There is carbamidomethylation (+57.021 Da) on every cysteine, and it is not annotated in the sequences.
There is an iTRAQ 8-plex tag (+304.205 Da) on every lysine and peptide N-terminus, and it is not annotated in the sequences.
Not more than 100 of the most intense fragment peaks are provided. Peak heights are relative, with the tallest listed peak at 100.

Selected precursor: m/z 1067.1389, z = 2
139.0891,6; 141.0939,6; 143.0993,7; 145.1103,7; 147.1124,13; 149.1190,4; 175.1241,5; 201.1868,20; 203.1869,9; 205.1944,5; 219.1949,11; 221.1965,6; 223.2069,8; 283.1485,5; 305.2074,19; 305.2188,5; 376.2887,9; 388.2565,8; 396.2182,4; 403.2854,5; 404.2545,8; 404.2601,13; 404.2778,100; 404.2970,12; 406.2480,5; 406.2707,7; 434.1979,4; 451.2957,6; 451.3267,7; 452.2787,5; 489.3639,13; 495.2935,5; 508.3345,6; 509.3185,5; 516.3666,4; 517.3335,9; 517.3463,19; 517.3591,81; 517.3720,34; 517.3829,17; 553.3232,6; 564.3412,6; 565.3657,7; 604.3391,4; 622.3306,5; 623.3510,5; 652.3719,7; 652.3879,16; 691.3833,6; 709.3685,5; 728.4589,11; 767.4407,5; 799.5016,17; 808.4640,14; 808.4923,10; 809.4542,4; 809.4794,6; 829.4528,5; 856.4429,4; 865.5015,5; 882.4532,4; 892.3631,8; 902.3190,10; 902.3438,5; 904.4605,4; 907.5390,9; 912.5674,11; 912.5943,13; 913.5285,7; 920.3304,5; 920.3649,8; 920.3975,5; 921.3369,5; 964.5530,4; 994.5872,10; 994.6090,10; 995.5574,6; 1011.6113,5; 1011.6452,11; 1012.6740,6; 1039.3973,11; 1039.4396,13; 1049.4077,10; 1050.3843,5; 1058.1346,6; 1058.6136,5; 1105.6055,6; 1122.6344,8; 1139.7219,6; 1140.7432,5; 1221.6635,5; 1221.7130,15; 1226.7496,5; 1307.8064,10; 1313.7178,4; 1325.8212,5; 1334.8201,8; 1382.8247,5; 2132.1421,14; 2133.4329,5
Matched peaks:
- y1, 451.3267
- y2, 508.3345
- y3, 565.3657
- y4, 652.3879
- y6, 808.4923
- y7, 907.5390
- y8, 994.5872
- y9, 1122.6344
- y10, 1221.7130
- y11, 1334.8201
- y15^2+, 865.5015
- b1, 404.2778
- b2, 517.3591
- b4, 728.4589
- b5, 799.5016
- b6, 912.5943
- b7, 1011.6452
- b8, 1139.7219
- b9, 1226.7496
- b10, 1325.8212
- b11, 1382.8247
- y9-17, 1105.6055
- b7-17, 994.6090
- b10-18, 1307.8064
- a1, 376.2887
- a2, 489.3639
- precursor-18^2+, 1058.1346
- precursor-17^2+, 1058.6136
- internal PNAIV, 495.2935
- internal PNAIVQ, 623.3510
Putative IDs:
* VLPNAIVQSVGVSGGK (0.99)
PTMs: only the fixed ones | Chemical formula: C81[13C]14H165N25[15N]2O27 | Cleavages seen: 14 of 15 | Stretches of unproven order: P3-N4

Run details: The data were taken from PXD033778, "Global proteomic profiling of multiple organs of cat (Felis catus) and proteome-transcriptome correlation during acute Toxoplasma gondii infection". Species sampled: Felis catus. Recorded for this sample: time: 7 days post-infection. Peptides were produced with trypsin as the protease. Spectra were acquired on TripleTOF 5600.